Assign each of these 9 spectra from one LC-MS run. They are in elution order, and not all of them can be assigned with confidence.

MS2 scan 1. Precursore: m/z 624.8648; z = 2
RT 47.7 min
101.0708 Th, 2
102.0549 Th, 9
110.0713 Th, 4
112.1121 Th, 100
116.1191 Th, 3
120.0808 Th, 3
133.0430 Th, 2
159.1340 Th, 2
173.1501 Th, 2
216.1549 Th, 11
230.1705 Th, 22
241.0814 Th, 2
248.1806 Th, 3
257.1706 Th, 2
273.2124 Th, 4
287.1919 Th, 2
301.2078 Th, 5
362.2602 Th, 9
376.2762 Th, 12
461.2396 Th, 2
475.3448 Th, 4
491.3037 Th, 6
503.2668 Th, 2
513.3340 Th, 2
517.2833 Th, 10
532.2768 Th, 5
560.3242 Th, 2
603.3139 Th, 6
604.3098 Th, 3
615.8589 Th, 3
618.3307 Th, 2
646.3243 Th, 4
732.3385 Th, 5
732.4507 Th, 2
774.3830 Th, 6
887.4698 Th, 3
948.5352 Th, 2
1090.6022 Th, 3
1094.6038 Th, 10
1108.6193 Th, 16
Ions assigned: 376.2762 (y1), 732.4507 (y4), 517.2833 (b3), 646.3243 (b4), 618.3307 (a4), 615.8589 (precursor-H2O 2+), 102.0549 (imm(E)), 230.1705 (cleaved tag)
Leading candidate: [+229.1629]-SAEENLK[+229.1629] (confidence 35%) or other (confidence 65%)
Precursor neutral mass: 1247.715 Da

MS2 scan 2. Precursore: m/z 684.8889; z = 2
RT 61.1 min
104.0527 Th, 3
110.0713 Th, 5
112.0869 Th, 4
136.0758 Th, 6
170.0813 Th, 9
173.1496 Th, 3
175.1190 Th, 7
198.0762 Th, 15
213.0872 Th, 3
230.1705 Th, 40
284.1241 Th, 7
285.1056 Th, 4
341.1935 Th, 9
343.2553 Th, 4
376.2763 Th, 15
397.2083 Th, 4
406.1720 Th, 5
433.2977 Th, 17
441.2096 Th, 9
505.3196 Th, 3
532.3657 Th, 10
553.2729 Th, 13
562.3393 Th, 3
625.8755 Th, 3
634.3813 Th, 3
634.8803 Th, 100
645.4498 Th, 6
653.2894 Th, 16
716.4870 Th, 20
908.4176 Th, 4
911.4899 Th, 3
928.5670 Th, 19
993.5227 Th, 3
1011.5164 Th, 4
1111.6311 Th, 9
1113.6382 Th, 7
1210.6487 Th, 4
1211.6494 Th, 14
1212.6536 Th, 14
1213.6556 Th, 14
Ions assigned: 376.2763 (y1), 505.3196 (y2), 562.3393 (y3), 343.2553 (b1), 136.0758 (imm(Y)), 230.1705 (cleaved tag)
Leading candidate: [+229.1629]-LYVSN[+0.9840]GEK[+229.1629] (confidence 35%) or other (confidence 65%)
Precursor neutral mass: 1367.763 Da

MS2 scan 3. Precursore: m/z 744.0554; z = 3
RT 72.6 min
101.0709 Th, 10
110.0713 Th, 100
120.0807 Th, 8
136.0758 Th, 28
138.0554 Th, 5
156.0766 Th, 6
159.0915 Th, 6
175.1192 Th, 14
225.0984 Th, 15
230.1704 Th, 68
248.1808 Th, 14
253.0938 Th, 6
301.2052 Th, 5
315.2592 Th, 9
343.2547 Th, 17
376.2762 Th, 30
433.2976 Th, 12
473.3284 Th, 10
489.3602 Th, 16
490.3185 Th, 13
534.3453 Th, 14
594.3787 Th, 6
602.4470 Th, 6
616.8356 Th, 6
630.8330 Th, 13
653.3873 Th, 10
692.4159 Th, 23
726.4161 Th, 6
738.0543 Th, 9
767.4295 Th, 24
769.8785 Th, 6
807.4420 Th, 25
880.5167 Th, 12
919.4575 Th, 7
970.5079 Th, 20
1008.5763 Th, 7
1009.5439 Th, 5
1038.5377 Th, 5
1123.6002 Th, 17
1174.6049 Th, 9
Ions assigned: 376.2762 (y1), 433.2976 (y2), 534.3453 (y3), 692.4159 (y5), 807.4420 (y6), 970.5079 (y7), 343.2547 (b1), 490.3185 (b2), 653.3873 (b3), 767.4295 (b4), 880.5167 (b5), 1008.5763 (b6), 1123.6002 (b7), 630.8330 (b8 2+), 769.8785 (b10 2+), 315.2592 (a1), 738.0543 (precursor-H2O 3+), 225.0984 (int N[+0.9840]H-CO), 253.0938 (int N[+0.9840]H), 101.0709 (imm(Q)), 110.0713 (imm(H)), 120.0807 (imm(F)), 136.0758 (imm(Y)), 230.1704 (cleaved tag)
Leading candidate: [+229.1629]-IFYNLQN[+0.9840]HYDGTTGK[+229.1629] (confidence 90%) or [+229.1629]-IFYNLQ[+0.9840]NHYDGTTGK[+229.1629] (confidence 10%)
Localization is not certain.
Theoretical neutral mass: 2229.1472 Da | Bonds covered: 13 of 14 | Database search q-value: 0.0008 | Precursor neutral mass: 2229.144 Da

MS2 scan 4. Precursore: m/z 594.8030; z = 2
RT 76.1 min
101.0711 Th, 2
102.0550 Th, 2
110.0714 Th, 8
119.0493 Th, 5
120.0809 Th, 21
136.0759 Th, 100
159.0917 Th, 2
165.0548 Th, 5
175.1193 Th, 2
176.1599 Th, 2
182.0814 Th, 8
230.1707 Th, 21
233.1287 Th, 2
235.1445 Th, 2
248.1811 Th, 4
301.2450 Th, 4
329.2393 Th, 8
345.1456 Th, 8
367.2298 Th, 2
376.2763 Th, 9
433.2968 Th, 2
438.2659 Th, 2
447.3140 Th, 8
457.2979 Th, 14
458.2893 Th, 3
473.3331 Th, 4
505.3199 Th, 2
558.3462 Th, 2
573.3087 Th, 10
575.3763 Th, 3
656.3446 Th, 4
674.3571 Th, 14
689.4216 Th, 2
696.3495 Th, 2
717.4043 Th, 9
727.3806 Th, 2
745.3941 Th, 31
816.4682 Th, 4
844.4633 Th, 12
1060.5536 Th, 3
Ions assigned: 182.0814 (y1), 345.1456 (y2), 329.2393 (b1), 573.3087 (b3), 674.3571 (b4), 745.3941 (b5), 844.4633 (b6), 656.3446 (b4-H2O), 727.3806 (b5-H2O), 301.2450 (a1), 717.4043 (a5), 816.4682 (a6), 102.0550 (imm(E)), 136.0759 (imm(Y)), 230.1707 (cleaved tag)
Leading candidate: [+229.1629]-VEDTAVYY (confidence 99%)
Theoretical neutral mass: 1187.5913 Da | Bonds covered: 6 of 7 | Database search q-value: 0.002 | Protein: Ig heavy chain V region MOO (P01785) | Precursor neutral mass: 1187.591 Da | Cleavage: one end was not made by the enzyme

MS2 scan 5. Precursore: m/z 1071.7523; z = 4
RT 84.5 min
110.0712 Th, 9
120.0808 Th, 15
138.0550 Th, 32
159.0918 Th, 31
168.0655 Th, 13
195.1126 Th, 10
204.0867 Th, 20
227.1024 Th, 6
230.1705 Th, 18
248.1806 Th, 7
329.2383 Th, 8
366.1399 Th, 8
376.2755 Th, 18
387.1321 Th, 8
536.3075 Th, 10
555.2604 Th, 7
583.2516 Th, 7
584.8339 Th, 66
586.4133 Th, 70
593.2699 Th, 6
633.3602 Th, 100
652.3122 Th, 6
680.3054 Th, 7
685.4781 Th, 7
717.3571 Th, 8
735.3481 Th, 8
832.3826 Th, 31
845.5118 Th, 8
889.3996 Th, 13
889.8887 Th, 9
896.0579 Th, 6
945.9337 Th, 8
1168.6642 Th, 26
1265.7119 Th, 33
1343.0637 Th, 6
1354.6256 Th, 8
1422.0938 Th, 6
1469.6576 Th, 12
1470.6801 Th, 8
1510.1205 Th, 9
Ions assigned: 376.2755 (y1), 586.4133 (y3), 685.4781 (y4), 845.5118 (y5), 536.3075 (y7 2+), 1168.6642 (y8), 584.8339 (y8 2+), 1265.7119 (y9), 633.3602 (y9 2+), 329.2383 (b1), 717.3571 (b4), 832.3826 (b5), 889.3996 (b6), 1354.6256 (b10), 195.1126 (int PP), 227.1024 (int PE), 387.1321 (int PEC[+57.0215]), 583.2516 (int PPEC[+57.0215]V), 680.3054 (int PPPEC[+57.0215]V), 110.0712 (imm(H)), 120.0808 (imm(F)), 159.0918 (imm(W)), 230.1705 (cleaved tag)
Leading candidate: [+229.1629]-VNC[+57.0215]NN[+0.9840]GHSLQNGHNIMTC[+57.0215]TEDGWFPPPEC[+57.0215]VPLK[+229.1629] selected as M+2 (confidence 90%)
Theoretical neutral mass: 4280.9906 Da | Bonds covered: 12 of 32 | Protein: Complement factor H (CFH, A0A8C0S2A6) | Precursor neutral mass: 4282.980 Da (M+2 peak)

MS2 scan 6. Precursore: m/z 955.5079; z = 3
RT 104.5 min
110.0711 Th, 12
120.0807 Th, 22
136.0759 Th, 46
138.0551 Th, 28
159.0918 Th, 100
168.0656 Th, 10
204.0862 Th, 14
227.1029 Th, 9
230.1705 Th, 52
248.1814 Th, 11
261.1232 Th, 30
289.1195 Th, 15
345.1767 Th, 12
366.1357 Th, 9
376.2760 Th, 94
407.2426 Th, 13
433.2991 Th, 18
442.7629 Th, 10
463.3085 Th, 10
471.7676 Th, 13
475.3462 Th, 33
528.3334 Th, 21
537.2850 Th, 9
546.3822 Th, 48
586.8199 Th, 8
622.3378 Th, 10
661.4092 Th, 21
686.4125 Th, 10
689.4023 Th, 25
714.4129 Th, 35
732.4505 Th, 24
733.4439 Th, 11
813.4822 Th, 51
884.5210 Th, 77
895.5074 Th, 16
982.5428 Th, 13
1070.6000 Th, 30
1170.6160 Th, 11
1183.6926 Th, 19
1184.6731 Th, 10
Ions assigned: 376.2760 (y1), 475.3462 (y2), 546.3822 (y3), 661.4092 (y4), 528.3334 (b3), 714.4129 (b4), 813.4822 (b5), 884.5210 (b6), 136.0759 (imm(Y)), 159.0918 (imm(W)), 230.1705 (cleaved tag)
Leading candidate: [+229.1629]-GLQWVAYISSDGRSTSYTDAVK[+229.1629] selected as M+2 (confidence 90%)
Theoretical neutral mass: 2861.4965 Da | Bonds covered: 8 of 21 | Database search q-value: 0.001 | Precursor neutral mass: 2863.502 Da (M+2 peak)

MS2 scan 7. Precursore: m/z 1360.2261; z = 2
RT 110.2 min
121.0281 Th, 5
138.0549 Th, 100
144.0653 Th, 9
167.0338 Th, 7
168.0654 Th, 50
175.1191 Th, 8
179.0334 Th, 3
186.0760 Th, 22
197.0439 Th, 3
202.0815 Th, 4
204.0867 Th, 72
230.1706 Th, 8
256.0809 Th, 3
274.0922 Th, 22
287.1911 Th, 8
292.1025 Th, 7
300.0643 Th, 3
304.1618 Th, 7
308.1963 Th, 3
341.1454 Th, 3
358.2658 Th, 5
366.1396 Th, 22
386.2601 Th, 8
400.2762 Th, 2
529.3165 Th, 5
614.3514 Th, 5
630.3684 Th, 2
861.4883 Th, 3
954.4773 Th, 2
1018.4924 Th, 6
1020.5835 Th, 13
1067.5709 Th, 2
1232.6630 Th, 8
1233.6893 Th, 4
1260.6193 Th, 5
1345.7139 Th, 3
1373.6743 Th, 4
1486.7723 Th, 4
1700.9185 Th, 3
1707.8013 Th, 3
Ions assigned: 175.1191 (y1), 1020.5835 (y10), 1232.6630 (y12), 287.1911 (b1), 400.2762 (b2), 529.3165 (b3), 630.3684 (b4), 1018.4924 (b8), 1260.6193 (b10), 1373.6743 (b11), 1486.7723 (b12), 614.3514 (y6-H2O), 230.1706 (cleaved tag)
Leading candidate: [+229.1629]-GIETGSEDLEILPN[+0.9840]GLAFISSGLR selected as M+1 (confidence 90%)
Theoretical neutral mass: 2717.4326 Da | Bonds covered: 10 of 23 | Protein: Paraoxonase (PON1, A0A8C0NUH5) | Precursor neutral mass: 2718.438 Da (M+1 peak)

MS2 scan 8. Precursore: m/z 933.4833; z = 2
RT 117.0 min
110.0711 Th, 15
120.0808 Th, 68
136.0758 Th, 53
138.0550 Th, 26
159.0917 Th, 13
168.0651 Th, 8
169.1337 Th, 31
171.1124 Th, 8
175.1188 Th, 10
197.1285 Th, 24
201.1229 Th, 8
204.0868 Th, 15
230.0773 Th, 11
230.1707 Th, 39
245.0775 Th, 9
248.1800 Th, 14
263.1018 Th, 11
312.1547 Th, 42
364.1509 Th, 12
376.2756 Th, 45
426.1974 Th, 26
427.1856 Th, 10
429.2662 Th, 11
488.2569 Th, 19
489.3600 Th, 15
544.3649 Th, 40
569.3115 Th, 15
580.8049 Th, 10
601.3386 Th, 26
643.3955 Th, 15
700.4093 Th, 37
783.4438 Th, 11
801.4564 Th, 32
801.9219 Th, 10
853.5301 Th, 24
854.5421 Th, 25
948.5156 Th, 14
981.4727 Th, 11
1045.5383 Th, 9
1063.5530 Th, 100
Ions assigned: 488.2569 (b2), 601.3386 (b3), 700.4093 (b4), 801.4564 (b5), 1063.5530 (b7), 783.4438 (b5-H2O), 1045.5383 (b7-H2O), 312.1547 (int DPV), 364.1509 (int TFD), 426.1974 (int PVDN), 427.1856 (int DPVD), 120.0808 (imm(F)), 230.1707 (cleaved tag)
Leading candidate: [+229.1629]-EELVTFDPVDNIVF (confidence 75%) or other (confidence 25%)
Precursor neutral mass: 1864.952 Da

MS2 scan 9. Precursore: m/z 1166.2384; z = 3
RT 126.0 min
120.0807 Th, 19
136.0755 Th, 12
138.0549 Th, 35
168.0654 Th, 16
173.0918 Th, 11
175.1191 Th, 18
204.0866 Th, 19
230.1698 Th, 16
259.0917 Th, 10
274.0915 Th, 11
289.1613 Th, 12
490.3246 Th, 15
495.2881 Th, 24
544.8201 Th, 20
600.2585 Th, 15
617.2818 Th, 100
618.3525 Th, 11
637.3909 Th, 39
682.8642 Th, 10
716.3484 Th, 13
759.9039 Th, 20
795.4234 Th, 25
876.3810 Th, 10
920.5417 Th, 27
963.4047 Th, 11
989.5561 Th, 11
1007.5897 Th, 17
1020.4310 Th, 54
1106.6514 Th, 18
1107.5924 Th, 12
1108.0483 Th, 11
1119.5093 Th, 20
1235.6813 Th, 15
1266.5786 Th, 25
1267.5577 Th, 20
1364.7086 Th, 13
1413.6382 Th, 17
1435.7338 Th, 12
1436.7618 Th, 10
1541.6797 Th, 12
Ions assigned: 175.1191 (y1), 289.1613 (y2), 617.2818 (y5), 716.3484 (y6), 876.3810 (y7), 963.4047 (y8), 1020.4310 (y9), 1119.5093 (y10), 1266.5786 (y11), 1413.6382 (y12), 1541.6797 (y13), 490.3246 (b2), 637.3909 (b3), 920.5417 (b6), 1007.5897 (b7), 1106.6514 (b8), 1235.6813 (b9), 1364.7086 (b10), 600.2585 (y5-NH3), 989.5561 (b7-H2O), 173.0918 (int AT), 259.0917 (int EE), 120.0807 (imm(F)), 230.1698 (cleaved tag)
Leading candidate: [+229.1629]-IFFPSVSVEEATAEM[+15.9949]AQFFVGSC[+57.0215]VPC[+57.0215]ANR selected as M+1 (confidence 90%)
Theoretical neutral mass: 3494.6512 Da | Bonds covered: 18 of 28 | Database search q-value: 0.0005 | Precursor neutral mass: 3495.693 Da (M+1 peak)

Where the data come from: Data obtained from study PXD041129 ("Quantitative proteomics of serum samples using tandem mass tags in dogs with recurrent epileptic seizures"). Species of origin: Canis lupus. Sample conditions: material: serum. The enzyme used for digestion was trypsin. Instrument: Q Exactive.